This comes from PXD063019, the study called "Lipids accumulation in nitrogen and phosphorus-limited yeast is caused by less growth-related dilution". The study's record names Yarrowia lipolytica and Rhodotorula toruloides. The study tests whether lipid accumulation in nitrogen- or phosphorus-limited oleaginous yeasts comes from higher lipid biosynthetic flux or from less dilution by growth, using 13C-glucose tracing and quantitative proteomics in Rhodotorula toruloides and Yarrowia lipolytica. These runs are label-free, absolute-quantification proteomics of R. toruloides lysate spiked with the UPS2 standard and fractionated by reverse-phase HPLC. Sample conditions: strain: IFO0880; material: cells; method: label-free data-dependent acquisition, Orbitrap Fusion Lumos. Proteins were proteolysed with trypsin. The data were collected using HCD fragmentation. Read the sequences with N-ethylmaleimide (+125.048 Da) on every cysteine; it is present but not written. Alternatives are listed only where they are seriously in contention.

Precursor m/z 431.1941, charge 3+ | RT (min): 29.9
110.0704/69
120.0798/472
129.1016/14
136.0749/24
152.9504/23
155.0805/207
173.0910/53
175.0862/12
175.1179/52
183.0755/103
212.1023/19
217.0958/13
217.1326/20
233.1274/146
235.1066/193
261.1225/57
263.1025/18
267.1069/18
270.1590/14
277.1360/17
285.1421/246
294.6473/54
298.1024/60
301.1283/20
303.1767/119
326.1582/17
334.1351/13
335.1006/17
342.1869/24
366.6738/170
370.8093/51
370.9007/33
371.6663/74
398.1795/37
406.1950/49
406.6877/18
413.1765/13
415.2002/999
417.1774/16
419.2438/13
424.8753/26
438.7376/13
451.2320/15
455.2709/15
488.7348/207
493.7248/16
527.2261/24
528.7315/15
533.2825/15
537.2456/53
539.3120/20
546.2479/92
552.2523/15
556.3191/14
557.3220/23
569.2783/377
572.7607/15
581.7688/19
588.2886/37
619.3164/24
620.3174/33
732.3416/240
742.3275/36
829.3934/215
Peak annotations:
y1	175.1179
y2	303.1767
y4	569.2783
y4 2+	285.1421
y5	732.3416
y5 2+	366.6738
y6	829.3934
y6 2+	415.2002
y7 2+	488.7348
y7 3+	326.1582
y8 2+	546.2479
y9 2+	581.7688
y4-NH3	552.2523
y6-H2O 2+	406.1950
y6-NH3 2+	406.6877
y8-H2O 2+	537.2456
y9-H2O 2+	572.7607
b2-H2O	183.0755
b3-H2O	298.1024
a2	173.0910
int PY-CO	233.1274
int DF-CO	235.1066
int PY	261.1225
int DF	263.1025
int HE	267.1069
int YH	301.1283
int PYH	398.1795
int PYHE	527.2261
imm(H)	110.0704
imm(F)	120.0798
imm(Y)	136.0749
Rank 1: EADFPYHEQR
Probability correct: 99%
Alternatives: n/a
Modified residues: none
Chemical formula: C57H78N16O19
Error: -1.9 ppm
Share of listed intensity explained: 82%
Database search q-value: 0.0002
Order taken from the database: H7-E8
Probable second peptide in the scan: RANITISNSVGR [z=3] - b3 342.1869, b4 455.2709, b5 556.3191, y6 619.3164